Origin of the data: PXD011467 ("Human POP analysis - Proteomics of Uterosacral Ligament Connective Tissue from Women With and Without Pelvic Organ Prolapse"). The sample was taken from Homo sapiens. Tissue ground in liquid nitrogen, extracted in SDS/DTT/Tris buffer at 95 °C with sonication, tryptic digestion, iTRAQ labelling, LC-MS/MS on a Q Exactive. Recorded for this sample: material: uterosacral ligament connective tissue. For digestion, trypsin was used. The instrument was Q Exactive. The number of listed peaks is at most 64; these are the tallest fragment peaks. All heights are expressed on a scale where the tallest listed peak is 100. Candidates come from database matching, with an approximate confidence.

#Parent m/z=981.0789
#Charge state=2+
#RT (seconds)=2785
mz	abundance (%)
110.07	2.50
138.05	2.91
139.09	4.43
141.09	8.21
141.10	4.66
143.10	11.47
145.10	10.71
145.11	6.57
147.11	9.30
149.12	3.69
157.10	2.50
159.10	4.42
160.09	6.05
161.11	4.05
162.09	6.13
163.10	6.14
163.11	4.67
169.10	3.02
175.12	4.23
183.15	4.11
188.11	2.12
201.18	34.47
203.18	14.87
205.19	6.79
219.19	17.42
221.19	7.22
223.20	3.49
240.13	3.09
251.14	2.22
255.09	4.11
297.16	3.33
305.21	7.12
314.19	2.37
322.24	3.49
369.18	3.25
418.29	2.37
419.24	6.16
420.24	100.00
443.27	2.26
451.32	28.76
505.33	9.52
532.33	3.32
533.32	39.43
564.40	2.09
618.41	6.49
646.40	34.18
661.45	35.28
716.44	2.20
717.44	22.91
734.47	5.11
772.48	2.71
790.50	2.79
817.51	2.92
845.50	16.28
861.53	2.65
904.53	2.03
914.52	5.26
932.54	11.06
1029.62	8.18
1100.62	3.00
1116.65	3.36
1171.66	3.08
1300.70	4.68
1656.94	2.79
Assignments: y1 +K[+304.2054] at 451.32, y2 +L at 564.40, y3 +P at 661.45, y4 +E at 790.50, y5 +A at 861.53, y7 +PA at 1029.62, y8 +S at 1116.65, b1 +[+304.2054]-D at 420.24, b2 +I at 533.32, b3 +L at 646.40, b4 +A at 717.44, b5 +Q at 845.50, b6 +S at 932.54, b8 +PA at 1100.62, b9 +A at 1171.66, b10 +E at 1300.70, y4-18 at 772.48, b6-18 at 914.52, a2 at 505.33, a3 at 618.41, a5 at 817.51, int. PA-28 at 141.10, int. PA at 169.10, int. PAA at 240.13, int. PAAE at 369.18, cleaved tag at 305.21
Putative IDs:
1. [+304.2054]-DILAQSPAAEPLK[+304.2054] | very high
Molecular formula: C74[13C]14H149N21[15N]2O26
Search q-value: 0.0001
Protein: Laminin subunit beta-1 (LAMB1, P07942)
Location: 1232-1244